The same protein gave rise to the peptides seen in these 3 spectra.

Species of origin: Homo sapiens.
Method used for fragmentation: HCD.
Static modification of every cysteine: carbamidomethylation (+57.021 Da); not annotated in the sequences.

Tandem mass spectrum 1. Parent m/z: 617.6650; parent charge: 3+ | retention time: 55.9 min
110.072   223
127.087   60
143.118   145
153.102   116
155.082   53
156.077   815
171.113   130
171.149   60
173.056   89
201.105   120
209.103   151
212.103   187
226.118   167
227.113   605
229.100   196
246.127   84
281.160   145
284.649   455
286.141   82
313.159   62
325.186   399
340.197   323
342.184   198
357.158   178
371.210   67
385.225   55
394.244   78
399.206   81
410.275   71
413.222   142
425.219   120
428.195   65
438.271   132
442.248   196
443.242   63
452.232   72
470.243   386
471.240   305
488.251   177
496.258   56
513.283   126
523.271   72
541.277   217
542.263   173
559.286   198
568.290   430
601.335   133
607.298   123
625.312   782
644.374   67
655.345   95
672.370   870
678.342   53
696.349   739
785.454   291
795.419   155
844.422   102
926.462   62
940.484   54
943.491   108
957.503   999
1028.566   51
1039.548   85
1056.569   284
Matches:
1. IPNIYAIGDVVAGPMLAH, probability 99%
Fragment assignments:
110.072   223 H immonium
127.087   60 internal-GP-CO
143.118   145 internal-IG-CO
153.102   116 unassigned
155.082   53 internal-GP
156.077   815 y1
171.113   130 internal-IG
171.149   60 unassigned
173.056   89 internal-GD
201.105   120 internal-PM-CO
209.103   151 y2-H2O
212.103   187 internal-PN
226.118   167 internal-AGP
227.113   605 y2
229.100   196 internal-PM
246.127   84 unassigned
281.160   145 unassigned
284.649   455 y5^2
286.141   82 internal-IGD
313.159   62 y6^2
325.186   399 b3
340.197   323 y3
342.184   198 internal-PML
357.158   178 internal-AGPM
371.210   67 unassigned
385.225   55 unassigned
394.244   78 unassigned
399.206   81 internal-GPML
410.275   71 a4
413.222   142 internal-PMLA
425.219   120 unassigned
428.195   65 unassigned
438.271   132 b4
442.248   196 unassigned
443.242   63 unassigned
452.232   72 unassigned
470.243   386 unassigned
471.240   305 y4
488.251   177 internal-PNIY
496.258   56 y10-H2O^2
513.283   126 unassigned
523.271   72 unassigned
541.277   217 unassigned
542.263   173 unassigned
559.286   198 internal-PNIYA
568.290   430 y5
601.335   133 b5
607.298   123 unassigned
625.312   782 y6
644.374   67 a6
655.345   95 b6-NH3
672.370   870 b6
678.342   53 unassigned
696.349   739 y7
785.454   291 b7
795.419   155 y8
844.422   102 unassigned
926.462   62 unassigned
940.484   54 b9-NH3
943.491   108 unassigned
957.503   999 b9
1028.566   51 unassigned
1039.548   85 b10-NH3
1056.569   284 b10

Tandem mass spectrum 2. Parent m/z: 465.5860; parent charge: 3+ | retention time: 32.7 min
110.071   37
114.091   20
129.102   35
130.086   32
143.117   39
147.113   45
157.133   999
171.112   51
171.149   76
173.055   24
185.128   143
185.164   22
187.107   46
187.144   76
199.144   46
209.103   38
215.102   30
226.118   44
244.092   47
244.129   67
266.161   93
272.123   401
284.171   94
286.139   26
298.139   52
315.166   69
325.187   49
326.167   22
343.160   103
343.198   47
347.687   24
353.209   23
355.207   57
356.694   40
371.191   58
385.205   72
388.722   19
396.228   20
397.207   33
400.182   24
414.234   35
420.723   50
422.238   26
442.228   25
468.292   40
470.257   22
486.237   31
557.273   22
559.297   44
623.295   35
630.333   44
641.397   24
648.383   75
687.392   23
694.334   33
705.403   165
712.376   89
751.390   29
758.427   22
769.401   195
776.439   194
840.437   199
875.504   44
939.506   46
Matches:
1. AIGDVVAGPM(+15.99)LAHK, probability 99%
Fragment assignments:
110.071   37 H immonium
114.091   20 unassigned
129.102   35 y1-H2O
130.086   32 y1-NH3
143.117   39 internal-IG-CO
147.113   45 y1
157.133   999 a2
171.112   51 internal-IG
171.149   76 internal-VV-CO
173.055   24 internal-GD
185.128   143 b2
185.164   22 unassigned
187.107   46 internal-DV-CO
187.144   76 unassigned
199.144   46 internal-VV
209.103   38 internal-AH
215.102   30 internal-DV
226.118   44 internal-AGP
244.092   47 unassigned
244.129   67 unassigned
266.161   93 y2-H2O
272.123   401 internal-GDV
284.171   94 y2
286.139   26 internal-IGD
298.139   52 unassigned
315.166   69 unassigned
325.187   49 internal-VAGP
326.167   22 unassigned
343.160   103 unassigned
343.198   47 unassigned
347.687   24 unassigned
353.209   23 unassigned
355.207   57 y3
356.694   40 y6^2
371.191   58 internal-GDVV
385.205   72 y7^2
388.722   19 y8-CH4SO^2
396.228   20 unassigned
397.207   33 unassigned
400.182   24 unassigned
414.234   35 unassigned
420.723   50 y8^2
422.238   26 unassigned
442.228   25 unassigned
468.292   40 y4
470.257   22 y9^2
486.237   31 unassigned
557.273   22 unassigned
559.297   44 unassigned
623.295   35 unassigned
630.333   44 unassigned
641.397   24 unassigned
648.383   75 y6-CH4SO
687.392   23 unassigned
694.334   33 unassigned
705.403   165 y7-CH4SO
712.376   89 y6
751.390   29 unassigned
758.427   22 unassigned
769.401   195 y7
776.439   194 y8-CH4SO
840.437   199 y8
875.504   44 y9-CH4SO
939.506   46 y9

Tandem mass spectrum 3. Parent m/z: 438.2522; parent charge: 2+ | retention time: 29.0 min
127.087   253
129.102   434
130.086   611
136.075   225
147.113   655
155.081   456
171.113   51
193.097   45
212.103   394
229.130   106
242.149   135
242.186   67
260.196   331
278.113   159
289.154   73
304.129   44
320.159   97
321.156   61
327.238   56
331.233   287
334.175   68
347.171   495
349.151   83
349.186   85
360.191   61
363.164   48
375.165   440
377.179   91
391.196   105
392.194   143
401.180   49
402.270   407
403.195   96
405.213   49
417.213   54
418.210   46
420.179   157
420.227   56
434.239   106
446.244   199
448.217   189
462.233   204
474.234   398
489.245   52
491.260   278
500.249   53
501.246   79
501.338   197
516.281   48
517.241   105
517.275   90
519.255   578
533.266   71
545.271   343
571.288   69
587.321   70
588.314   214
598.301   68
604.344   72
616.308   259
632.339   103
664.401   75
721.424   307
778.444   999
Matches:
1. PGGYVAAIK, probability 99%
Fragment assignments:
127.087   253 a2
129.102   434 y1-H2O
130.086   611 y1-NH3
136.075   225 Y immonium
147.113   655 y1
155.081   456 b2
171.113   51 internal-VA
193.097   45 unassigned
212.103   394 b3
229.130   106 unassigned
242.149   135 internal-VAA
242.186   67 y2-H2O
260.196   331 y2
278.113   159 internal-GGY
289.154   73 unassigned
304.129   44 unassigned
320.159   97 internal-GYV
321.156   61 unassigned
327.238   56 unassigned
331.233   287 y3
334.175   68 internal-YVA
347.171   495 a4
349.151   83 unassigned
349.186   85 unassigned
360.191   61 unassigned
363.164   48 unassigned
375.165   440 b4
377.179   91 internal-GGYV
391.196   105 internal-GYVA
392.194   143 unassigned
401.180   49 unassigned
402.270   407 y4
403.195   96 unassigned
405.213   49 internal-YVAA
417.213   54 unassigned
418.210   46 unassigned
420.179   157 unassigned
420.227   56 unassigned
434.239   106 unassigned
446.244   199 unassigned
448.217   189 unassigned
462.233   204 unassigned
474.234   398 b5
489.245   52 unassigned
491.260   278 unassigned
500.249   53 unassigned
501.246   79 unassigned
501.338   197 y5
516.281   48 unassigned
517.241   105 unassigned
517.275   90 a6
519.255   578 unassigned
533.266   71 unassigned
545.271   343 b6
571.288   69 unassigned
587.321   70 unassigned
588.314   214 a7
598.301   68 b7-H2O
604.344   72 unassigned
616.308   259 b7
632.339   103 unassigned
664.401   75 y6
721.424   307 y7
778.444   999 y8

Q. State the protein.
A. Dihydrolipoyl dehydrogenase, mitochondrial (DLD, P09622).

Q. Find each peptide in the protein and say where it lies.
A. PGGYVAAIK (51-59), IPNIYAIGDVVAGPMLAH (347-364), AIGDVVAGPMLAHK (352-365).

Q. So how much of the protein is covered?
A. Covered: 28 of 509 residues = 6%.